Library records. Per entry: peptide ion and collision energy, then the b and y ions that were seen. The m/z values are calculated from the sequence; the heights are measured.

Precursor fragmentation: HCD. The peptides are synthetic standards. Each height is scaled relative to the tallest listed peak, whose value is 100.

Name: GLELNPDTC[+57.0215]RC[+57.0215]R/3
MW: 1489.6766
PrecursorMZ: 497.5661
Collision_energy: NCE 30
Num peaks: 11
171.113 17 b2
175.119 4 y1
300.155 5 b3
335.150 1 y2
376.668 25 y5(2+)
434.182 2 y6(2+)
482.708 38 y7(2+)
539.729 32 y8(2+)
596.271 61 y9(2+)
660.793 100 y10(2+)
752.329 1 y5

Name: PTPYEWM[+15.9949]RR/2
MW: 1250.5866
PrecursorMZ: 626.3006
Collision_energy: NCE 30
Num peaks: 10
175.119 36 y1
199.108 37 b2
331.220 4 y2
527.250 100 y7(2+)
577.774 20 y8(2+)
588.266 4 b5
664.335 10 y4
956.441 3 y6
1053.493 16 y7
1077.482 7 b8

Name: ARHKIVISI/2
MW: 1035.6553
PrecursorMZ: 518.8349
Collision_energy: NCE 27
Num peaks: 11
132.102 5 y1
219.134 37 y2
303.695 5 b5(2+)
332.218 11 y3
353.230 22 b6(2+)
365.204 4 b3
409.772 100 b7(2+)
453.288 42 b8(2+)
606.383 12 b5
705.452 24 b6
818.536 22 b7

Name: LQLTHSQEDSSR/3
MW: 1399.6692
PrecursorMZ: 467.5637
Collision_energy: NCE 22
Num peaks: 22
175.119 1 y1
242.150 25 b2
297.174 1 b5(2+)
340.690 1 b6(2+)
349.183 2 y3
355.234 2 b3
361.159 1 y6(2+)
404.675 1 y7(2+)
404.719 1 b7(2+)
464.210 4 y4
469.241 2 b8(2+)
473.205 9 y8(2+)
523.729 13 y9(2+)
526.754 1 b9(2+)
570.270 1 b10(2+)
580.271 100 y10(2+)
593.253 4 y5
593.341 1 b5
644.300 22 y11(2+)
721.311 1 y6
808.343 2 y7
945.402 1 y8

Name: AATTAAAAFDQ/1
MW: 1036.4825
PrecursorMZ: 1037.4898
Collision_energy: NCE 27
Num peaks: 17
143.081 2 b2
147.076 3 y1
244.129 9 b3
262.103 7 y2
345.177 11 b4
409.172 9 y3
416.214 40 b5
480.209 6 y4
487.251 68 b6
551.246 13 y5
558.288 100 b7
622.283 10 y6
629.325 74 b8
693.320 5 y7
776.394 19 b9
794.368 2 y8
891.421 19 b10